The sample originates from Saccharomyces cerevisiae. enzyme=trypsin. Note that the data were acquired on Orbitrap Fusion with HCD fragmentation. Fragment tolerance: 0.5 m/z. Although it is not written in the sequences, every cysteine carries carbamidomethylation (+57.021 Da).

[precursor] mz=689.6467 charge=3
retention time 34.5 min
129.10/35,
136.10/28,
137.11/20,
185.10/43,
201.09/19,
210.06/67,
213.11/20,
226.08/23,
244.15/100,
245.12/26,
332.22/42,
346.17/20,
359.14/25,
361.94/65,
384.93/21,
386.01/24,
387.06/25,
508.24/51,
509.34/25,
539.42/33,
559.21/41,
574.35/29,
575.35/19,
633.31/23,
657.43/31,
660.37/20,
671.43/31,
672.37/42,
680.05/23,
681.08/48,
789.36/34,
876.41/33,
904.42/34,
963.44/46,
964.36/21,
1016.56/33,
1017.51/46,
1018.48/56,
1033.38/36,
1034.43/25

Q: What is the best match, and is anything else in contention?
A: KDDSITEDEASSTDLTDPK 99%

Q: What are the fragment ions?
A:
y8: 876.41
y9: 963.44
b5: 559.21
b6: 660.37
b8: 904.42
b9: 1033.38
y1-H2O: 129.10
b9-H2O++: 508.24
b2-H2O or y2-H2O: 226.08
y2 or b2: 244.15
y3 or b3: 359.14
y7 or b7: 789.36
y9 isotope: 964.36

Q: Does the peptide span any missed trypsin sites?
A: Yes: after K1 (1 in all).